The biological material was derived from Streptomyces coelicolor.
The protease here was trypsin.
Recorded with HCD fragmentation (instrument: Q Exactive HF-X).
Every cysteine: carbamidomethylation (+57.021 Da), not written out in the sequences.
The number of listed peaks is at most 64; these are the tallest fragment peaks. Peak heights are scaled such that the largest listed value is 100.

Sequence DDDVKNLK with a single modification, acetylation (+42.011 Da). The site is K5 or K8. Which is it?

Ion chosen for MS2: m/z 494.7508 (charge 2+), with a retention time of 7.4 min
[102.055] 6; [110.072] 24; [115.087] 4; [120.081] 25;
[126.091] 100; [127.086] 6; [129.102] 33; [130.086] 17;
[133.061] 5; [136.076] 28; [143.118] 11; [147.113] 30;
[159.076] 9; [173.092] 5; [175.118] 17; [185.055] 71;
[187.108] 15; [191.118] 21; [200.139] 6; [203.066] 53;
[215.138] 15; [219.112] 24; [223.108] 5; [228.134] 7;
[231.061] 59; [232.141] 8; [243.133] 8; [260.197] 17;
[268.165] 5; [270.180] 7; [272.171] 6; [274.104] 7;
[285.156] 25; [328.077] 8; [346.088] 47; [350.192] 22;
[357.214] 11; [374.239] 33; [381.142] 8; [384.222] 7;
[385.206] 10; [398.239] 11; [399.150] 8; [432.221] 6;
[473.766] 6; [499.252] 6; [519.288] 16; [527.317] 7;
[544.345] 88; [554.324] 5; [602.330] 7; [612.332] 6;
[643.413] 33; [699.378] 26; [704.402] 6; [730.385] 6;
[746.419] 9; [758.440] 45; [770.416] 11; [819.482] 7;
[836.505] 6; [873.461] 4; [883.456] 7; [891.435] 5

K5 fits y1 at 147.113, y2 at 260.197 and y3 at 374.239; the alternative, K8, fails to. The residue carrying it is K5: DDDVK(ac)NLK.

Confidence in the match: very strong
Explained peaks: 126.09 (K(ac)-17 immonium) | 129.10 (y1-18) | 130.09 (y1-17) | 143.12 (K(ac) immonium) | 147.11 (y1) | 203.07 (a2) | 231.06 (b2) | 260.20 (y2) | 328.08 (b3-18) | 346.09 (b3) | 357.21 (y3-17) | 374.24 (y3) | 384.22 (internal VK(ac)N) | 385.21 (internal DVK(ac)) | 398.24 (internal K(ac)NL) | 499.25 (internal DVK(ac)N) | 527.32 (y4-17) | 544.35 (y4) | 643.41 (y5) | 758.44 (y6) | 873.46 (y7)